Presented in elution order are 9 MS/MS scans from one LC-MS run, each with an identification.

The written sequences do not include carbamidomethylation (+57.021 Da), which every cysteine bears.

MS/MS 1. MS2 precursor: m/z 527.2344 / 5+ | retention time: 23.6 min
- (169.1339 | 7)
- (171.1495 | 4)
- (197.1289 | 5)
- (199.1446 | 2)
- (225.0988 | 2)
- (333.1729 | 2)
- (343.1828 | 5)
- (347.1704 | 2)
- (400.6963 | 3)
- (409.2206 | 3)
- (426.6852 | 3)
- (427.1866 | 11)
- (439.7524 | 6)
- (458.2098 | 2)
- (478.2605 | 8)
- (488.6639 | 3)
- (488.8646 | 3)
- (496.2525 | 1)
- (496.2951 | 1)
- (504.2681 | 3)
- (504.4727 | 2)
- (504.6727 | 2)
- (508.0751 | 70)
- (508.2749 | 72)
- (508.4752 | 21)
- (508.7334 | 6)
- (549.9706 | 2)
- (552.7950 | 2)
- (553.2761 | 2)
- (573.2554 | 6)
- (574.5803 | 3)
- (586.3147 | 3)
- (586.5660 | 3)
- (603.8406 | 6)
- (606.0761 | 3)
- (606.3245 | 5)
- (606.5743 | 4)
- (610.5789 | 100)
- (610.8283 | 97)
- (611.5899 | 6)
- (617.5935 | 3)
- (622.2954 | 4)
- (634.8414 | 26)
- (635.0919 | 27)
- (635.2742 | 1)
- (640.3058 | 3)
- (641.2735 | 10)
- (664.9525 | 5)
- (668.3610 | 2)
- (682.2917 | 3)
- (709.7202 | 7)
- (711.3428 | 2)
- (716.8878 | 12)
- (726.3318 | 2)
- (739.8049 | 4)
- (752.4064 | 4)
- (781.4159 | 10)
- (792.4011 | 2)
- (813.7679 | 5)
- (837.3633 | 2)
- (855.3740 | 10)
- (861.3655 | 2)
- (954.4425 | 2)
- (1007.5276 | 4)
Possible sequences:
* HSLASGSAAEDKDSMETDDCPRPR (prob. 90%)
Modified residues: only the fixed ones
Chemical formula: C103H166N34O43S2
Calculated mass: 2631.1289 Da
Measured neutral mass: 2631.136 Da
Explained peaks: 343.1828 [y5++] | 400.6963 [y6++] | 458.2098 [y7++] | 508.7334 [y8++] | 573.2554 [y9++] | 682.2917 [y11++] | 739.8049 [y12++] | 861.3655 [y14++] | 574.5803 [y14+++] | 617.5935 [y15+++] | 641.2735 [y16+++] | 664.9525 [y17+++] | 225.0988 [b2] | 409.2206 [b4] | 496.2525 [b5] | 553.2761 [b6] | 640.3058 [b7] | 711.3428 [b8] | 611.5899 [b18+++] | 622.2954 [b7-H2O] | 347.1704 [b8-H2O++]

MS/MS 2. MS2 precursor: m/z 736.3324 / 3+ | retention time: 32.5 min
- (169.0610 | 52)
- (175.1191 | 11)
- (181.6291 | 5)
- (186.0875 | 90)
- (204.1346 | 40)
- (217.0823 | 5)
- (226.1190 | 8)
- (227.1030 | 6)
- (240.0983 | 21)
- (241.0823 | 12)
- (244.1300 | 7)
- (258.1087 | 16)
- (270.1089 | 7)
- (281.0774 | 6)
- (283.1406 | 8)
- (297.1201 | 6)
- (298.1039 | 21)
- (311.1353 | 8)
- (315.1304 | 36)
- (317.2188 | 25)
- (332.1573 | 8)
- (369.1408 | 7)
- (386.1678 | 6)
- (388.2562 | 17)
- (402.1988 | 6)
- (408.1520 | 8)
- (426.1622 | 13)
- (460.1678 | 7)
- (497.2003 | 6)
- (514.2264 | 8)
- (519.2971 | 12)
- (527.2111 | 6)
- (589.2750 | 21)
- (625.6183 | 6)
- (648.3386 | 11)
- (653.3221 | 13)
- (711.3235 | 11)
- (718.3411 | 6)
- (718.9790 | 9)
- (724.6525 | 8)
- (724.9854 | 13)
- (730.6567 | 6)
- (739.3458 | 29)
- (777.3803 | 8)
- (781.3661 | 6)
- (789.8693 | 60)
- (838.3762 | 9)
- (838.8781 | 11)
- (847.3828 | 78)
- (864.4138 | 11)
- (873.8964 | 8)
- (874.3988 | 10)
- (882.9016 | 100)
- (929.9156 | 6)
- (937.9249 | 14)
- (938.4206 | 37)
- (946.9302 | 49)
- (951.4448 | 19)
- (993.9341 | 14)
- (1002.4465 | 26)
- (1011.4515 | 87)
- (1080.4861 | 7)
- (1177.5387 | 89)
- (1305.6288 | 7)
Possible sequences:
* GQEQADTGDKPESSEEMALGK (prob. 99%)
Modified residues: none
Chemical formula: C88H143N25O39S
Calculated mass: 2205.9696 Da
Species: Cricetulus griseus
Measured neutral mass: 2205.975 Da
Explained peaks: 204.1346 [y2] | 317.2188 [y3] | 388.2562 [y4] | 519.2971 [y5] | 648.3386 [y6] | 777.3803 [y7] | 864.4138 [y8] | 951.4448 [y9] | 1080.4861 [y10] | 1177.5387 [y11] | 589.2750 [y11++] | 1305.6288 [y12] | 653.3221 [y12++] | 739.3458 [y14++] | 789.8693 [y15++] | 847.3828 [y16++] | 882.9016 [y17++] | 946.9302 [y18++] | 1011.4515 [y19++] | 186.0875 [b2] | 315.1304 [b3] | 514.2264 [b5] | 838.3762 [y16-H2O++] | 838.8781 [y16-NH3++] | 873.8964 [y17-H2O++] | 937.9249 [y18-H2O++] | 938.4206 [y18-NH3++] | 169.0610 [b2-NH3] | 297.1201 [b3-H2O] | 298.1039 [b3-NH3] | 426.1622 [b4-NH3] | 497.2003 [b5-NH3] | 730.6567 [p-NH3+++] | 217.0823 [int DT] | 227.1030 [int PE] | 240.0983 [int QE-H2O] | 244.1300 [int DK] | 258.1087 [int QE] | 386.1678 [int QEQ] | 402.1988 [int TGDK] | 874.3988 [y17-H2O++ isotope]

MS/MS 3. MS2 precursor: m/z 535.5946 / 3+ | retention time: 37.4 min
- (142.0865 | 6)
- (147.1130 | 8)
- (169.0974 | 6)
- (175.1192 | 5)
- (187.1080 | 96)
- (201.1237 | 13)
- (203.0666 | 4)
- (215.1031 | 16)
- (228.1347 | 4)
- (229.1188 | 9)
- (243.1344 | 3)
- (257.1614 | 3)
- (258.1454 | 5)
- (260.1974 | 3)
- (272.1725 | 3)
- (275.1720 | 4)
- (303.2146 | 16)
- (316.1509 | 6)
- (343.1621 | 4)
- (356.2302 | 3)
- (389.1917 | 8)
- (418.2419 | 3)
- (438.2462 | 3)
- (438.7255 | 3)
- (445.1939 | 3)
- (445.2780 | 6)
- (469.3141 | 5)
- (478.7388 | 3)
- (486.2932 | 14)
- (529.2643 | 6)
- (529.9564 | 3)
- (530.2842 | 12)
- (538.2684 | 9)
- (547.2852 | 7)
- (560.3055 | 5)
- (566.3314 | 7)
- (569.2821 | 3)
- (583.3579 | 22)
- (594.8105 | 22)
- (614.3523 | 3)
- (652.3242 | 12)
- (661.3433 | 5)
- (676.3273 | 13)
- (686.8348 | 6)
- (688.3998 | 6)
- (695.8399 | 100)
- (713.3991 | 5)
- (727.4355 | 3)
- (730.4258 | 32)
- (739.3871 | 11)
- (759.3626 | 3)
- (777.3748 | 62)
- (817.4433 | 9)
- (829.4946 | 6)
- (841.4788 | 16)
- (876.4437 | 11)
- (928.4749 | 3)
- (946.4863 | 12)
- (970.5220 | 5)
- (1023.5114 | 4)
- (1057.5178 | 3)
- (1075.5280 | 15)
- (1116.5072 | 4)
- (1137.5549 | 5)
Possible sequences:
* DVSDIEEEKDGIQK (prob. 99%)
Modified residues: none
Chemical formula: C66H109N17O29
Calculated mass: 1603.7577 Da
Measured neutral mass: 1603.762 Da
Explained peaks: 147.1130 [y1] | 275.1720 [y2] | 445.2780 [y4] | 560.3055 [y5] | 688.3998 [y6] | 817.4433 [y7] | 946.4863 [y8] | 1075.5280 [y9] | 538.2684 [y9++] | 594.8105 [y10++] | 652.3242 [y11++] | 695.8399 [y12++] | 215.1031 [b2] | 257.1614 [y2-H2O] | 258.1454 [y2-NH3] | 928.4749 [y8-H2O] | 1057.5178 [y9-H2O] | 529.2643 [y9-H2O++] | 686.8348 [y12-H2O++] | 187.1080 [a2] | 201.1237 [int DI-CO] | 203.0666 [int SD] | 229.1188 [int DI] | 243.1344 [int IE] | 316.1509 [int SDI] | 445.1939 [int SDIE]
Probably co-isolated: KGVAINFVTEEDKR (3+, m/z 535.96): 175.1192 [y1] | 303.2146 [y2] | 356.2302 [b4] | 418.2419 [y3] | 469.3141 [b5] | 547.2852 [y4] | 583.3579 [b6] | 676.3273 [y5] | 730.4258 [b7] | 777.3748 [y6] | 829.4946 [b8] | 876.4437 [y7] | 1023.5114 [y8] | 1137.5549 [y9]

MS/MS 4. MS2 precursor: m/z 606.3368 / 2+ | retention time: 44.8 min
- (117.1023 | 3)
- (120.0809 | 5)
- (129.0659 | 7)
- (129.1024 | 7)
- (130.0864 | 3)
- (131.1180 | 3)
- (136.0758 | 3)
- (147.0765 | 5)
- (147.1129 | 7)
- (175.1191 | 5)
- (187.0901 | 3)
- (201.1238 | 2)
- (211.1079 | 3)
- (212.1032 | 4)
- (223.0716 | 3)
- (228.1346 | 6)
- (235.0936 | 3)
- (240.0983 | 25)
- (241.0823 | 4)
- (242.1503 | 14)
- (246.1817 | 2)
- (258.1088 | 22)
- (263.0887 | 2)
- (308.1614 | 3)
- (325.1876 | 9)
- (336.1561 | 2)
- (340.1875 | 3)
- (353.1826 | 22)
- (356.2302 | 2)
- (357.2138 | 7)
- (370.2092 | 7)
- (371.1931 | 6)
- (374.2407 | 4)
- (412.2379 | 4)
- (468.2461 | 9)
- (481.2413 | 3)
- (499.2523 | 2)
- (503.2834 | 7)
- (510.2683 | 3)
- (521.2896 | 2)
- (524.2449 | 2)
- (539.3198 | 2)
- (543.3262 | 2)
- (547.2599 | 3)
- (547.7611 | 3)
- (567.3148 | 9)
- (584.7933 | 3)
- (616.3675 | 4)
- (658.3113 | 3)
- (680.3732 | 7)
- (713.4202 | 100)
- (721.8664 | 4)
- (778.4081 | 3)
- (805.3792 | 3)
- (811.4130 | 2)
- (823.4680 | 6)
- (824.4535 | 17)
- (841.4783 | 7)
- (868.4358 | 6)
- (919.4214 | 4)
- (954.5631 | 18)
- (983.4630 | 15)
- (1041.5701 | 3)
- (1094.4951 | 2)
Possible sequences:
* EQLQPLEQVK (prob. 99%)
Modified residues: none
Chemical formula: C53H90N14O18
Calculated mass: 1210.6558 Da
Measured neutral mass: 1210.659 Da
Explained peaks: 147.1129 [y1] | 246.1817 [y2] | 374.2407 [y3] | 503.2834 [y4] | 616.3675 [y5] | 713.4202 [y6] | 357.2138 [y6++] | 841.4783 [y7] | 954.5631 [y8] | 258.1088 [b2] | 371.1931 [b3] | 499.2523 [b4] | 129.1024 [y1-H2O] | 130.0864 [y1-NH3] | 356.2302 [y3-H2O] | 823.4680 [y7-H2O] | 824.4535 [y7-NH3] | 412.2379 [y7-H2O++] | 240.0983 [b2-H2O] | 241.0823 [b2-NH3] | 353.1826 [b3-H2O] | 481.2413 [b4-H2O] | 228.1346 [int QV] | 242.1503 [int QL] | 340.1875 [int PLE] | 370.2092 [int QLQ] | 468.2461 [int QPLE] | 567.3148 [int PLEQV]

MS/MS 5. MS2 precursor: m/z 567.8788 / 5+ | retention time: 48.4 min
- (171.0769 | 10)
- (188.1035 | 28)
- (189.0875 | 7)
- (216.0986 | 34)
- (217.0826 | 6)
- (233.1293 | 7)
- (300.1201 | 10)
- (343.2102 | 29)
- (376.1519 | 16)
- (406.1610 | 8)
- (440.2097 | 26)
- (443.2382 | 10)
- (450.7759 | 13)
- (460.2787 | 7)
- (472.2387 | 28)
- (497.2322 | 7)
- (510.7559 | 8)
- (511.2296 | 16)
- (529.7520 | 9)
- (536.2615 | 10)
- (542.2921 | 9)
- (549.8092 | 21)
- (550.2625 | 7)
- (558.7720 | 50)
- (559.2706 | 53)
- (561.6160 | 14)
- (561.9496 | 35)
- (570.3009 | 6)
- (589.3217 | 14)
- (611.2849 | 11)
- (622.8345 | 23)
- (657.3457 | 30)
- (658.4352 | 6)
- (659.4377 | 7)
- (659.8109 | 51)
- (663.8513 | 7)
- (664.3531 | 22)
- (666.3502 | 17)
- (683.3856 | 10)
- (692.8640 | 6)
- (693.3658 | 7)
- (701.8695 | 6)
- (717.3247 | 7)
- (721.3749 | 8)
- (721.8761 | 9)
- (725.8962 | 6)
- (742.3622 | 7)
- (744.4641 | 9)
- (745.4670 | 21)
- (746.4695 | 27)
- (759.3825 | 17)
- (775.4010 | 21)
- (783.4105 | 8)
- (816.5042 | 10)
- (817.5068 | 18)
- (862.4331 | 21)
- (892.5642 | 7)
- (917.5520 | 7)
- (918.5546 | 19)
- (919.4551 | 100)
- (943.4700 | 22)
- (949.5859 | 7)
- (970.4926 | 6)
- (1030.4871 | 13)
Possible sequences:
* VMVHRPQGPELSADPYDPMEKDPAR (prob. 90%)
Modified residues: none
Chemical formula: C122H191N35O39S2
Calculated mass: 2834.3480 Da
Measured neutral mass: 2834.358 Da
Explained peaks: 343.2102 [y3] | 943.4700 [y8] | 472.2387 [y8++] | 529.7520 [y9++] | 611.2849 [y10++] | 659.8109 [y11++] | 440.2097 [y11+++] | 717.3247 [y12++] | 622.8345 [b11++] | 666.3502 [b12++] | 701.8695 [b13++] | 759.3825 [b14++] | 657.3457 [b12-H2O++] | 692.8640 [b13-H2O++] | 376.1519 [int DPY] | 693.3658 [b13-H2O++ isotope]
Probably co-isolated: NTGSWEEALK (2+, m/z 567.78): 216.0986 [b2] | 460.2787 [y4] | 589.3217 [y5] | 775.4010 [y6] | 862.4331 [y7] | 919.4551 [y8]

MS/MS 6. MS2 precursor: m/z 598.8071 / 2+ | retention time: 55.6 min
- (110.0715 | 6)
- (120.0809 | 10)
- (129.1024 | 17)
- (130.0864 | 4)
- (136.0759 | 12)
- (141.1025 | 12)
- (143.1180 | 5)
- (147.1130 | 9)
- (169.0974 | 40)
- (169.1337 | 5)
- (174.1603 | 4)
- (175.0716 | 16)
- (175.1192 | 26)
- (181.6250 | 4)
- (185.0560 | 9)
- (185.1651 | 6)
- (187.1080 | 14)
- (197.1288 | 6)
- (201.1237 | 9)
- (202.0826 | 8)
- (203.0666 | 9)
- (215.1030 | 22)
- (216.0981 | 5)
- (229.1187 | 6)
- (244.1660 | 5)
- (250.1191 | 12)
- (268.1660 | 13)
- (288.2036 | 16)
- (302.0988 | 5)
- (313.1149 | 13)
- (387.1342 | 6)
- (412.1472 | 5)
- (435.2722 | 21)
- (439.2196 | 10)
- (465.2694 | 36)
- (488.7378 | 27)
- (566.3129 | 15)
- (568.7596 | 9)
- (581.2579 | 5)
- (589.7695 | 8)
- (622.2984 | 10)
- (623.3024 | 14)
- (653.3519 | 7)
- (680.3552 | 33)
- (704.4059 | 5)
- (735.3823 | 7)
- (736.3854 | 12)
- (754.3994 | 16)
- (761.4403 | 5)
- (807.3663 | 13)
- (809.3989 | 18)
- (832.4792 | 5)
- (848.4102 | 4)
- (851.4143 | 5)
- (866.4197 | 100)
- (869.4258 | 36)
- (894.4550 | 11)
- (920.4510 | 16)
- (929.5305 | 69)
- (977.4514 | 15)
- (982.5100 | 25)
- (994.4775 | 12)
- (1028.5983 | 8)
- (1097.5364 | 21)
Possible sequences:
* VDIDTTLYEK (prob. 99%)
Modified residues: none
Chemical formula: C53H85N11O20
Calculated mass: 1195.5972 Da
Measured neutral mass: 1195.600 Da
Explained peaks: 147.1130 [y1] | 439.2196 [y3] | 653.3519 [y5] | 754.3994 [y6] | 869.4258 [y7] | 982.5100 [y8] | 1097.5364 [y9] | 215.1030 [b2] | 129.1024 [y1-H2O] | 130.0864 [y1-NH3] | 736.3854 [y6-H2O] | 851.4143 [y7-H2O] | 187.1080 [a2] | 136.0759 [imm. Y]
Probably co-isolated: DSQGENMFLR (2+, m/z 598.77): 175.1192 [y1] | 203.0666 [b2] | 288.2036 [y2] | 435.2722 [y3] | 566.3129 [y4] | 680.3552 [y5] | 809.3989 [y6] | 866.4197 [y7] | 994.4775 [y8]

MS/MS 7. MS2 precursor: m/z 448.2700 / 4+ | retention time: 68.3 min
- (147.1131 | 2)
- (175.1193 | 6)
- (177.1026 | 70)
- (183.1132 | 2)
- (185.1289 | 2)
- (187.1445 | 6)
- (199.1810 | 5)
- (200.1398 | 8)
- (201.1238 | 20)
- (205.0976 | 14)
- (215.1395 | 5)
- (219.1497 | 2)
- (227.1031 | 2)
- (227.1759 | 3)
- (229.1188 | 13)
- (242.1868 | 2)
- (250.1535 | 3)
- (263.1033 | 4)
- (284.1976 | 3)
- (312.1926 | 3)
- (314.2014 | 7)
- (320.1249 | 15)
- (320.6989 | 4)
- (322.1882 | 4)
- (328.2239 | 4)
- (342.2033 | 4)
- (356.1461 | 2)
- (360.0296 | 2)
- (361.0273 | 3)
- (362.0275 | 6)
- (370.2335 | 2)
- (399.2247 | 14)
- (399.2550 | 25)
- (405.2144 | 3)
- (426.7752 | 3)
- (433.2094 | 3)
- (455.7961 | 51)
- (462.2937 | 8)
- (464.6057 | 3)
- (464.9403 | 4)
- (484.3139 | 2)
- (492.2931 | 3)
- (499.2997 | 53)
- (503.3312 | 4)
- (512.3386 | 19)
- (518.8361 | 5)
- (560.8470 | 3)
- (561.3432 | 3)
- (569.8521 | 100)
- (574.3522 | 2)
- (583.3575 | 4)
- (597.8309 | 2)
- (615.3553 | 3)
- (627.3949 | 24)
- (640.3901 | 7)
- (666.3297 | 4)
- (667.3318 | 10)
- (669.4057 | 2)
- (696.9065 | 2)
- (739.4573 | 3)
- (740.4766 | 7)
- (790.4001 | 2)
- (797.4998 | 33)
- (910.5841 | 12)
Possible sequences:
* TLIAPEELALVHSLRK (prob. 90%)
Modified residues: none
Chemical formula: C81H140N22O23
Calculated mass: 1789.0462 Da
Measured neutral mass: 1789.051 Da
Explained peaks: 147.1131 [y1] | 503.3312 [y4] | 640.3901 [y5] | 320.6989 [y5++] | 739.4573 [y6] | 370.2335 [y6++] | 426.7752 [y7++] | 462.2937 [y8++] | 518.8361 [y9++] | 583.3575 [y10++] | 464.6057 [y12+++] | 215.1395 [b2] | 328.2239 [b3] | 200.1398 [y3-NH3++] | 574.3522 [y10-H2O++] | 187.1445 [a2] | 464.9403 [y12+++ isotope]
Probably co-isolated: GFDILGIKPVQR (3+, m/z 448.27): 175.1193 [y1] | 205.0976 [b2] | 320.1249 [b3] | 433.2094 [b4] | 499.2997 [y4] | 627.3949 [y5] | 740.4766 [y6] | 797.4998 [y7] | 910.5841 [y8]

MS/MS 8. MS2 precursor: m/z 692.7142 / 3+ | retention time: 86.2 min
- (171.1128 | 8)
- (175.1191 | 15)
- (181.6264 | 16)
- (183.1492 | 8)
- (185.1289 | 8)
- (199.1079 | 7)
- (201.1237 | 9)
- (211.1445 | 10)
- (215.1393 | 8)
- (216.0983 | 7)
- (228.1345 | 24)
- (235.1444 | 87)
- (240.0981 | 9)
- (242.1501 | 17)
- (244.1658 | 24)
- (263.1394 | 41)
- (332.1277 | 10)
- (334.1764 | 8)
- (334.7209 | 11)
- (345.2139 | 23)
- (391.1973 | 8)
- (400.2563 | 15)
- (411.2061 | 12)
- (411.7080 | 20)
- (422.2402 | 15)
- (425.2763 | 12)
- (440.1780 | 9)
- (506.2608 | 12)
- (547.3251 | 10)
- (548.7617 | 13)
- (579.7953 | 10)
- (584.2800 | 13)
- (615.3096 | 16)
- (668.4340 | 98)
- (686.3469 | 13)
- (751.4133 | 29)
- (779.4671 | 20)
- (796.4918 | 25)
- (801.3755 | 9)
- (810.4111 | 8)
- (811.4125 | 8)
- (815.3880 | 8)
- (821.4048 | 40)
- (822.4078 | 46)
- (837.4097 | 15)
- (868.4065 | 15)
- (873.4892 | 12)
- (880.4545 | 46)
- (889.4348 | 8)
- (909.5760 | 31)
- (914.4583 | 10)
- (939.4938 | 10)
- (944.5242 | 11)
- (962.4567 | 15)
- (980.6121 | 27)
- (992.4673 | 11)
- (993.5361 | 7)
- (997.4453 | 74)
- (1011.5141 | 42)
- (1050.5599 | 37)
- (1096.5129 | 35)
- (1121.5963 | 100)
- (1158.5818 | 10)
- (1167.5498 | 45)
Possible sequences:
* APPGVSETEEVALQPLLTPK (prob. 90%)
Modified residues: none
Chemical formula: C93H154N22O31
Calculated mass: 2075.1150 Da
Species: Cricetulus griseus
Measured neutral mass: 2075.121 Da
Explained peaks: 244.1658 [y2] | 345.2139 [y3] | 668.4340 [y6] | 334.7209 [y6++] | 796.4918 [y7] | 909.5760 [y8] | 980.6121 [y9] | 422.2402 [b5] | 868.4065 [b9] | 997.4453 [b10] | 1096.5129 [b11] | 1167.5498 [b12] | 779.4671 [y7-NH3] | 425.2763 [int PLLT]
Probably co-isolated: AEDNADTLALVFEAPNQEK (3+, m/z 692.34): 615.3096 [y5] | 686.3469 [y6] | 815.3880 [y7] | 962.4567 [y8]

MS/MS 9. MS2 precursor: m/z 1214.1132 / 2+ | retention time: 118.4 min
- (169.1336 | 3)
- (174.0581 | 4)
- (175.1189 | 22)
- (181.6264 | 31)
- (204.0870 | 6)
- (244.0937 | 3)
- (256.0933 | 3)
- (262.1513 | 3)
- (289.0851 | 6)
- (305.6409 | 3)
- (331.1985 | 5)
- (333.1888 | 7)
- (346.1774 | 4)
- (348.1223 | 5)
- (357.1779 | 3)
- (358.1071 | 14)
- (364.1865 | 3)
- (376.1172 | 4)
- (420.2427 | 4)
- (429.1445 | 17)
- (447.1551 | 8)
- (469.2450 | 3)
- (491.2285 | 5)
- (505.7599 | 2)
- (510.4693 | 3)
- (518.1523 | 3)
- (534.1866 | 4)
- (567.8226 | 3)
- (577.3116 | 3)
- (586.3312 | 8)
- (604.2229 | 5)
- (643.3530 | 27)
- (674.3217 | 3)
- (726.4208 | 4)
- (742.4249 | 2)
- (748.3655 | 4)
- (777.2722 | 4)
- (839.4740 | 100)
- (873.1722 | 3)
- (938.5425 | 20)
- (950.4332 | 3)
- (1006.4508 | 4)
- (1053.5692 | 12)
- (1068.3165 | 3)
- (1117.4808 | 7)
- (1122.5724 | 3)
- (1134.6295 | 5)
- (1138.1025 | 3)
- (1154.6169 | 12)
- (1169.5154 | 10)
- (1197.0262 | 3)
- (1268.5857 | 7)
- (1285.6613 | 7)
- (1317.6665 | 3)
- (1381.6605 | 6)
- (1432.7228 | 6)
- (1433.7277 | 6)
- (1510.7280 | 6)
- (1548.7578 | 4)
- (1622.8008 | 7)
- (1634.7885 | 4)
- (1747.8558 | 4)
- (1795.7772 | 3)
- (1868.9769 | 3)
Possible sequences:
* LSYVDQVLQLVYEEGSLCPSK (prob. 90%)
Modified residues: only the fixed ones
Chemical formula: C108H171N25O36S
Calculated mass: 2426.2039 Da
Measured neutral mass: 2426.212 Da
Explained peaks: 331.1985 [y3] | 491.2285 [y4] | 748.3655 [y7] | 1006.4508 [y9] | 1169.5154 [y10] | 1268.5857 [y11] | 1381.6605 [y12] | 1622.8008 [y14] | 364.1865 [b3] | 674.3217 [y6-NH3] | 346.1774 [b3-H2O]

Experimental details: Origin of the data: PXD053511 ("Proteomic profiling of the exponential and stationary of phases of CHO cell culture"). Sampled organism(s): Cricetulus griseus. A non-antibody-producing CHO-K1GS cell line was grown in shake flasks to compare the proteome of exponential and stationary growth phases. Cells were harvested at 96 h (exponential, n = 4 flasks) and at 168 h (stationary, n = 4 flasks) after seeding. Digested with trypsin. Instrument: Orbitrap Eclipse, HCD.